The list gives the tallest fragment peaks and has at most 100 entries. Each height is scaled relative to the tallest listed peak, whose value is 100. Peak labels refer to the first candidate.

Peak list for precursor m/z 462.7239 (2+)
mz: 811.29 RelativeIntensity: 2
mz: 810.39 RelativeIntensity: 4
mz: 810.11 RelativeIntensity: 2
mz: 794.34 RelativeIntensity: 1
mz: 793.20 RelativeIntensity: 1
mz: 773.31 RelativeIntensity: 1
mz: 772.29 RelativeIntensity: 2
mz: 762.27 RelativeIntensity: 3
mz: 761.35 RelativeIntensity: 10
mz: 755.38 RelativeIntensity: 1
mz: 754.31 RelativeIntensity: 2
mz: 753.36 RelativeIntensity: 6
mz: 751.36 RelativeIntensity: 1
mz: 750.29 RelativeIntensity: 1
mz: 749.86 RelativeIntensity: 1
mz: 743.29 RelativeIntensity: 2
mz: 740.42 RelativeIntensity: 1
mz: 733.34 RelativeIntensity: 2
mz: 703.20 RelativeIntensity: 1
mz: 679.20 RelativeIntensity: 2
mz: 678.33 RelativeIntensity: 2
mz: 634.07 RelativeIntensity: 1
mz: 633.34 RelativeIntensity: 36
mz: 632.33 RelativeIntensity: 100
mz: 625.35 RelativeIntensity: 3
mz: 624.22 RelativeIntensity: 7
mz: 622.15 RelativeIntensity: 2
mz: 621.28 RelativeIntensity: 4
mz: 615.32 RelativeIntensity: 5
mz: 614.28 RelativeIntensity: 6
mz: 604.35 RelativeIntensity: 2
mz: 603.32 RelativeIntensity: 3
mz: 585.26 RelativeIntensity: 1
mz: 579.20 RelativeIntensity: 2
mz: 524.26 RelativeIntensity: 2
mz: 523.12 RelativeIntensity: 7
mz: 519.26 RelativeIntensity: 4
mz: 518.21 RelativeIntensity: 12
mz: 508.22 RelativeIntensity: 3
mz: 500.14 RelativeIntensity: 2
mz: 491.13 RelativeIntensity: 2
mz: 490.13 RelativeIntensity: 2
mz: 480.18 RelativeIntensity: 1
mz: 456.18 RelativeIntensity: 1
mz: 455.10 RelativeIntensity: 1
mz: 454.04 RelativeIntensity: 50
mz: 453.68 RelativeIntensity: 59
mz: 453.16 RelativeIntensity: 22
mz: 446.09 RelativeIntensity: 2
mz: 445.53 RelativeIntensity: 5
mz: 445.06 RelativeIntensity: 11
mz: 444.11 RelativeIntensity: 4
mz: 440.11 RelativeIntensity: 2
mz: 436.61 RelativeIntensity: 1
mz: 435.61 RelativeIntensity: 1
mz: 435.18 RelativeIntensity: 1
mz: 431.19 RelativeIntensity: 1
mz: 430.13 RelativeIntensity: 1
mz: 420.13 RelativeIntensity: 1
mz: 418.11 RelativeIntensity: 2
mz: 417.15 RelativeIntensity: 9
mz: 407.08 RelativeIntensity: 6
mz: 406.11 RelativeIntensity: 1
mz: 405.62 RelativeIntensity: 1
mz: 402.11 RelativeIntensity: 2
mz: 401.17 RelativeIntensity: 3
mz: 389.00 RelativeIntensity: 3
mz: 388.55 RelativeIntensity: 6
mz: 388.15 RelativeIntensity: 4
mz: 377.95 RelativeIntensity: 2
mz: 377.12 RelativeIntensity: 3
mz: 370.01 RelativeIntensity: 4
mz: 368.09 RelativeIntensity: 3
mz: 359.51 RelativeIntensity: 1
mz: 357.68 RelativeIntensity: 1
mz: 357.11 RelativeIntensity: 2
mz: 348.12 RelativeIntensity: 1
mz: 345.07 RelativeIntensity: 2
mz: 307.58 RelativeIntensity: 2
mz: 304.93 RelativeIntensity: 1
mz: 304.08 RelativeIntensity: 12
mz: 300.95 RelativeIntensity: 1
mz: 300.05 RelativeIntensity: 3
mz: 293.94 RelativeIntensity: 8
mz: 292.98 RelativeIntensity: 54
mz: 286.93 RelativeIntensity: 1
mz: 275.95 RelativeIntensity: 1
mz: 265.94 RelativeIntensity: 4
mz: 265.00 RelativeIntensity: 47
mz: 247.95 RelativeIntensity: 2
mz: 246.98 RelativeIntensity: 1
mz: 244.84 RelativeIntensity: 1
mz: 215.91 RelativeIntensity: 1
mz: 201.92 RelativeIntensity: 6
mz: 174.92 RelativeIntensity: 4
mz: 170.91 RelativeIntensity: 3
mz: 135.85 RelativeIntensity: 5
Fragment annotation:
m/z 632.33: y5
m/z 453.68: parent-H2O(2+)
m/z 292.98: b2
m/z 265.00: a2
m/z 633.34: y5 13C
m/z 518.21: y4
m/z 304.08: y2
m/z 761.35: y6
m/z 417.15: y3
m/z 614.28: y5-H2O
m/z 407.08: b3
m/z 621.28: b5
m/z 519.26: y4 13C
m/z 508.22: b4
m/z 762.27: y6 13C
m/z 743.29: y6-H2O
m/z 490.13: b4-H2O
m/z 622.15: b5 13C
m/z 418.11: y3 13C
Rank 1: YENTLER
Reliability: firm
Other candidates: none
Mods: none
Formula: C39H61N11O15
Precursor error: -1.7 ppm
Cleavages seen: 5 of 6
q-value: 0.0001
Order not fixed by the main ion series: E6-R7

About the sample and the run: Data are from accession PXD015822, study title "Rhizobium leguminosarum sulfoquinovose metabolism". Material from Rhizobium cf. leguminosarum was analysed. Protein cleavage by trypsin. Spectra were acquired by CID fragmentation; the instrument was LTQ Orbitrap Elite. Fragments were measured at unit resolution, so match them within 0.5 m/z.